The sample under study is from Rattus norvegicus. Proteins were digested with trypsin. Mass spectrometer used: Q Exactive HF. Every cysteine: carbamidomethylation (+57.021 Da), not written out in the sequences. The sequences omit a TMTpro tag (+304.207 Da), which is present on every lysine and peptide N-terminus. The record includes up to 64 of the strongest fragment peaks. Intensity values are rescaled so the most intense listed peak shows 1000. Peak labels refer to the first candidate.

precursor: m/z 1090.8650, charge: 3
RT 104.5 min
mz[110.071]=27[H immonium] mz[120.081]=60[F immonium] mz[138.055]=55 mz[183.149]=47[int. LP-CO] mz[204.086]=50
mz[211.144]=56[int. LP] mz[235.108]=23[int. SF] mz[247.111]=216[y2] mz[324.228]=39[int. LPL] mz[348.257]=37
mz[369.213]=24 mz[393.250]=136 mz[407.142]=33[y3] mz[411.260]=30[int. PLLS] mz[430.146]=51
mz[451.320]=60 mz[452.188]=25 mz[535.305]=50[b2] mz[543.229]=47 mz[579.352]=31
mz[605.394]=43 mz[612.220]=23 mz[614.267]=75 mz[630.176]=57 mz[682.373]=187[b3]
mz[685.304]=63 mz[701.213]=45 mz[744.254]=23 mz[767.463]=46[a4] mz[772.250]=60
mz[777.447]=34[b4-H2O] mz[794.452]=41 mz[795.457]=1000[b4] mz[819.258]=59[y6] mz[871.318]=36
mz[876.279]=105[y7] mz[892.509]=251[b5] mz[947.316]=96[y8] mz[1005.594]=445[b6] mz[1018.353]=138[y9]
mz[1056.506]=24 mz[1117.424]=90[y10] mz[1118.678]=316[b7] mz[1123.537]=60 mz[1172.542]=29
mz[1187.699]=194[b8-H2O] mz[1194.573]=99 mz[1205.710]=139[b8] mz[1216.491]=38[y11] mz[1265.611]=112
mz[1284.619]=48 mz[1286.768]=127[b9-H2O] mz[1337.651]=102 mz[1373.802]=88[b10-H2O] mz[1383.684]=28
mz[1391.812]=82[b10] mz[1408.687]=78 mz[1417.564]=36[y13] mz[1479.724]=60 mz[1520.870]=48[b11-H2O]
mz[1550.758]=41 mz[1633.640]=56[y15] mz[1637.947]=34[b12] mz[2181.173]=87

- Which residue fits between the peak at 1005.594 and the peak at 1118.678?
  For a gap of 113.084, the match is leucine or isoleucine (L/I), with residue mass 113.084.

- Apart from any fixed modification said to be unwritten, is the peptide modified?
  No, there is none to report.

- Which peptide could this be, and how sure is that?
  TEFLPLLSVSFVSENSVVAAGHDCCPM (near certain)

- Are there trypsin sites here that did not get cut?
  None.